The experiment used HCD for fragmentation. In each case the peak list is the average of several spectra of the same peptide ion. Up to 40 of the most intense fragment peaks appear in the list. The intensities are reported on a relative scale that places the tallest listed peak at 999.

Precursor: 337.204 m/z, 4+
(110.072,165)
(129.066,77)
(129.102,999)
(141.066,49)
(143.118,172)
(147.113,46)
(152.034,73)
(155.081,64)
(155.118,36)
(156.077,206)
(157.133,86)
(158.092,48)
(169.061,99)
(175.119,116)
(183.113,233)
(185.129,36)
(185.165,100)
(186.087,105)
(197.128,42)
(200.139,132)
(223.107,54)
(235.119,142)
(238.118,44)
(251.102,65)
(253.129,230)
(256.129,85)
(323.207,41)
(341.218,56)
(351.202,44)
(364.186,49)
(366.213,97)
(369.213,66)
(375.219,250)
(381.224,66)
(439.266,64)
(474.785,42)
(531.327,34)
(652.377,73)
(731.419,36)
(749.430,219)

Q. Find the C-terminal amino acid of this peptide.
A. The residue is histidine (H).

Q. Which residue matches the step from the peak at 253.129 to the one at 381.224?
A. Taking the difference yields 128.095, in agreement with lysine (K), residue mass 128.095.

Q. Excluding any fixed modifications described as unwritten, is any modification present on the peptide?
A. No, there is none to report.

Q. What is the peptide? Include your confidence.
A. GQVLAKPGTIKPH (very high, 99%)

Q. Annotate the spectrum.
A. 110.07 = H immonium, 156.08 = y1, 158.09 = a2, 169.06 = b2-NH3, 186.09 = b2, 235.12 = y2-H2O, 238.12 = internal-PGT-H2O, 253.13 = y2, 256.13 = internal-PGT, 341.22 = internal-QVL, 366.21 = y7-H2O(2+), 369.21 = internal-PGTI, 375.22 = y7(2+), 381.22 = y3, 439.27 = y8(2+), 474.79 = y9(2+), 531.33 = y10(2+), 652.38 = y6, 731.42 = y7-H2O, 749.43 = y7

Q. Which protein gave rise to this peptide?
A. Elongation factor Tu 2 (tufB, P0CE48), residues 290 to 302 (not unique: other genes encoding it, 1).

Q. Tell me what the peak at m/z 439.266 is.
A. m/z: 439.266 | Ion: y8(2+) | Description: the last 8 residues (KPGTIKPH), charge 2+